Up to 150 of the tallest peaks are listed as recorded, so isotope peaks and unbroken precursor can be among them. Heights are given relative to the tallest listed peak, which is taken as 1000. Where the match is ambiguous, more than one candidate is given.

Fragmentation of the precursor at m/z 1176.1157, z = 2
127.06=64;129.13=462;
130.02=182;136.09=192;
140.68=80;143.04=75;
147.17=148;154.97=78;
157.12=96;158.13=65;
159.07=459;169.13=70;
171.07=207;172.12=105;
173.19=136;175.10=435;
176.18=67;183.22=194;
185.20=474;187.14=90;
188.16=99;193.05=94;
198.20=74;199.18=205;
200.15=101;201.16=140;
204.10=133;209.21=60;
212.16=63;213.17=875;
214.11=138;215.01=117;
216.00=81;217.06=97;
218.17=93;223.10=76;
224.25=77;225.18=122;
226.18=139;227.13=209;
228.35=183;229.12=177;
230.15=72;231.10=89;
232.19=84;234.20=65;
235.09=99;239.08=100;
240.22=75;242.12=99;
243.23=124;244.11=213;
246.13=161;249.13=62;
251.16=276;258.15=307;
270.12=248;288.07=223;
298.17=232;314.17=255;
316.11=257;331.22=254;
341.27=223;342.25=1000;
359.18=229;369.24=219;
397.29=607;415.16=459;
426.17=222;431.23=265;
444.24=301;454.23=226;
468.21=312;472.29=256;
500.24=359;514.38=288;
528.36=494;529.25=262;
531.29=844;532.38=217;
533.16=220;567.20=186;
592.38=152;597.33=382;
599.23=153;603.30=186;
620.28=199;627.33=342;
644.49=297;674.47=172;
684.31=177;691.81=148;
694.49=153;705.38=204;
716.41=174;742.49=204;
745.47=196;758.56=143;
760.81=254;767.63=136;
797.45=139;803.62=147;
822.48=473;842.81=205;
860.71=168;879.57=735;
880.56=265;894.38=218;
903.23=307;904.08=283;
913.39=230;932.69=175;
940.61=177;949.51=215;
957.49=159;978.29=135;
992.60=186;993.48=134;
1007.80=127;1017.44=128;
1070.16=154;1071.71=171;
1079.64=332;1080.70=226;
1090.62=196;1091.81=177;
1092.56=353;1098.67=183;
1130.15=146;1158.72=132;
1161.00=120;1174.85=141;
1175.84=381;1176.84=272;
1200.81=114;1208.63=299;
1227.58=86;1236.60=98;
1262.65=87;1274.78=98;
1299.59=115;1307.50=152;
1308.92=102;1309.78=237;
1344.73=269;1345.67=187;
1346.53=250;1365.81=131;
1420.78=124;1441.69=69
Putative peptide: LVEWVGTEQTESLGPQSIHLK
Probability: 99%
Theoretical neutral mass: 2350.2169 Da; Precursor error: -0.0 ppm; Explained intensity: 29%; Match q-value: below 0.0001; Taxon: Mycolicibacterium smegmatis; Order not fixed by the main ion series: L1-V2, T7-Q9, P15-Q16, S17-I18, H19-L20
Peak annotations: 129.13 = y1-H2O, 147.17 = y1, 159.07 = imm. W, 185.20 = a2, 213.17 = b2, 243.23 = y2-NH3, 314.17 = a3, 342.25 = b3, 397.29 = y3, 528.36 = b4, 597.33 = y5, 627.33 = b5, 684.31 = b6, 822.48 = y7, 879.57 = y8, 880.56 = y8 isotope, 992.60 = y9, 993.48 = y9 isotope, 1070.16 = y19++, 1079.64 = y10, 1080.70 = y10 isotope, 1208.63 = y11, 1309.78 = y12, 1420.78 = y13-NH3

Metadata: Organism of origin: Mycolicibacterium smegmatis. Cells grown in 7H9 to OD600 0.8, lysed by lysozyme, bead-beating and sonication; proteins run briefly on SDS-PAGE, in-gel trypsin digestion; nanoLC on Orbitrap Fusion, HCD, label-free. Recorded for this sample: material: whole cells; medium: Middlebrook 7H9; time: mid-exponential phase (OD600 0.8); genotype: nagA deletion mutant. Protein digestion was performed with trypsin. What were the spectra measured on? Orbitrap Fusion. Fragment masses are of low resolution, good to about 0.5 m/z.